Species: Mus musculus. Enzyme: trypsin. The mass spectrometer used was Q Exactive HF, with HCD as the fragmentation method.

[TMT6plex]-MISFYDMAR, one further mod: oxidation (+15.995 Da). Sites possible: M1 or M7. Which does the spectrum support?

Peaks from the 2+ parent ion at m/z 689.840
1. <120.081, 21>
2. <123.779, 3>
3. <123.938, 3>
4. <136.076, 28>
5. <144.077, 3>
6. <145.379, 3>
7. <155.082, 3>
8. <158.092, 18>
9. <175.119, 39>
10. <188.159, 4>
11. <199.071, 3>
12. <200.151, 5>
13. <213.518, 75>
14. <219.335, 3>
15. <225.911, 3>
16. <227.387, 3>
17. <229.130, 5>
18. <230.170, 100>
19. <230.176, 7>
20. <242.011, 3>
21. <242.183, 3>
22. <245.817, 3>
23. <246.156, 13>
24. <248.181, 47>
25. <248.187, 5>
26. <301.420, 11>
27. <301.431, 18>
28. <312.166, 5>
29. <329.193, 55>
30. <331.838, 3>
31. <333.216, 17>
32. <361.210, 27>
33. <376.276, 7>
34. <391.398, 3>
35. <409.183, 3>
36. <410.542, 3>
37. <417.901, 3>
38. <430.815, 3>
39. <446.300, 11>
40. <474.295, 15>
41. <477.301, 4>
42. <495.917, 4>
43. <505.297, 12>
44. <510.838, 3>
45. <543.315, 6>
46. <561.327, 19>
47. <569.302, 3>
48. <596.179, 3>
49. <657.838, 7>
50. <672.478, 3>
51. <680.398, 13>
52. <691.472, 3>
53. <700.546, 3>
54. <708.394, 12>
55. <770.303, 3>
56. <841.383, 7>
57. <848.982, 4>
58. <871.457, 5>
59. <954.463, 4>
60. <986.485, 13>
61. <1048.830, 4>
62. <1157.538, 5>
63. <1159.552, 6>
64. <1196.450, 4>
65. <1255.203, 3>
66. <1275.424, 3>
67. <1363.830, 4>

The site is M7, that is, [TMT6plex]-MISFYDM[Oxidation]AR. A modification at M7 accounts for b1 at 361.210, b2 at 474.295 and b3 at 561.327, whereas one at M1 does not.

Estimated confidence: 99%
Ion assignments:
120.081	immonium F
136.076	immonium Y
158.092	y1-NH3
175.119	y1
229.130	y2-NH3
230.170	cleaved tag
246.156	y2
329.193	y3-CH4SO
333.216	a1
361.210	b1
446.300	a2
474.295	b2
543.315	b3-H2O
561.327	b3
657.838	p-CH4SO^2
680.398	a4
708.394	b4
841.383	y7-CH4SO
871.457	b5
954.463	y8-CH4SO
986.485	b6